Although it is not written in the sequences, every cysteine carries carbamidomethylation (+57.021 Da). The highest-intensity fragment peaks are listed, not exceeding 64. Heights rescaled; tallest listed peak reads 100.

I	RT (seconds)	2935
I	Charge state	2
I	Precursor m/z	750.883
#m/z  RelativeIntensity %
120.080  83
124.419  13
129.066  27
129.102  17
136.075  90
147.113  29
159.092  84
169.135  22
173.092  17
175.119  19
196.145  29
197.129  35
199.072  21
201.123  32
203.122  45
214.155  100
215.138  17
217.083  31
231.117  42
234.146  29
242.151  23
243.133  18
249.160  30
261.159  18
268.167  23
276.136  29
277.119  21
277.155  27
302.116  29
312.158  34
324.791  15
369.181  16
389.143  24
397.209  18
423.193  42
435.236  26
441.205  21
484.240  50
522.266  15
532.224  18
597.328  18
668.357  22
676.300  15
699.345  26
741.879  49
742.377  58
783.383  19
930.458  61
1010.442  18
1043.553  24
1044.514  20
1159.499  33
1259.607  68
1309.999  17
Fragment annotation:
- imm. F, 120.080
- y1-H2O, 129.102
- imm. Y, 136.075
- y1, 147.113
- SE-H2O internal, 199.072
- IS internal, 201.123
- a2, 214.155
- EL-CO internal, 215.138
- SE internal, 217.083
- y2, 234.146
- b2, 242.151
- EL internal, 243.133
- LF internal, 261.159
- b3-NH3, 312.158
- y3, 397.209
- b4-NH3, 441.205
- y4, 484.240
- y9²⁺, 522.266
- y5, 597.328
- y6, 668.357
- precursor-H2O²⁺, 741.879
- precursor-NH3²⁺, 742.377
- y7, 783.383
- y8, 930.458
- y9, 1043.553
- y11, 1259.607
Candidates, best first:
1. QISELFDAISYSK: confident
PTMs: none | Formula: C68H105N15O23 | Calculated mass: 1499.7508 Da | Share of listed intensity explained: 56% | Bond coverage: 10 of 12 | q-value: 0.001 | Source protein: Aminopeptidase N (ANPEP, P15144) | Location: 467-479 | Species: Homo sapiens

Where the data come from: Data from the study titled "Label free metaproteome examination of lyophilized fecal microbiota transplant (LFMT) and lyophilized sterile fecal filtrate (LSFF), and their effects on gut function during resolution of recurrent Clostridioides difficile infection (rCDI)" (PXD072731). Organism: Homo sapiens. Digestion protease: trypsin. Mass spectrometer Orbitrap Exploris 480, fragmentation HCD.